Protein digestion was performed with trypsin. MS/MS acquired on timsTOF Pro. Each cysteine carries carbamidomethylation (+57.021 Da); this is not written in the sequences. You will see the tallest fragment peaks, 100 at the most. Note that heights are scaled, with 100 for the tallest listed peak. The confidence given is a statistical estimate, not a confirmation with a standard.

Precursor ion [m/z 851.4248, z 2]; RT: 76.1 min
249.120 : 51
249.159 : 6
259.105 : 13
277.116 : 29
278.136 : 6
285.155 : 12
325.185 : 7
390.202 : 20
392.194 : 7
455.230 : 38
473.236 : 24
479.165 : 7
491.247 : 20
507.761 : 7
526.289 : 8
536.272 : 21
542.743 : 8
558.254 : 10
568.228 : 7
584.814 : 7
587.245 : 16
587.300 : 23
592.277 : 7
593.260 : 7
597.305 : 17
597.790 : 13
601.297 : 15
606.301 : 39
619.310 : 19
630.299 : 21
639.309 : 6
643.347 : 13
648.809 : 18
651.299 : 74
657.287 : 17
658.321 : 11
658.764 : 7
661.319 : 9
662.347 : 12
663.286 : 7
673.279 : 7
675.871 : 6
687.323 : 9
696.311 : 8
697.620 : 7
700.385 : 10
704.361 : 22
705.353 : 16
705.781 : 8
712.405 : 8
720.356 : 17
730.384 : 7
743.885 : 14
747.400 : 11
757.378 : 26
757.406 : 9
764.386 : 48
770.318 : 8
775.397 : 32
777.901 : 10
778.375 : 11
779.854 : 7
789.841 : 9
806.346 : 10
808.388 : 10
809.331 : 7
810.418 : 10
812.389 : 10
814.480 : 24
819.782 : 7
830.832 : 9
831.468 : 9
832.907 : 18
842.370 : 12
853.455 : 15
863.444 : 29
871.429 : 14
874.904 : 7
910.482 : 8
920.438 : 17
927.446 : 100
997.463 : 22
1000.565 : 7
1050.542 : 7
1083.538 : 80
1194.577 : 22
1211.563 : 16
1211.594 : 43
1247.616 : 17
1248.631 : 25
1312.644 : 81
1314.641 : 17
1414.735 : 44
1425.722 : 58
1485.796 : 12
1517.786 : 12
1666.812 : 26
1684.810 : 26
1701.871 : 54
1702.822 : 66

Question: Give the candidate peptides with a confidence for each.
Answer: EFLTQKYIDM[Oxidation]IER [99%]

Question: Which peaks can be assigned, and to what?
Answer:
1312.64,y10
1083.54,y8
1425.72,y11
249.12,a2
764.39,b12^2+
1211.59,y9
606.30,y9^2+
277.12,b2
473.24,b4-H2O
704.36,y11-H2O^2+
1194.58,y9-NH3
390.20,b3
491.25,b4
619.31,b5
597.31,y9-H2O^2+
601.30,b5-H2O
597.79,y9-NH3^2+
259.11,b2-H2O
747.40,b6
778.38,y12-NH3^2+
777.90,y12-H2O^2+
910.48,b7
730.38,b6-NH3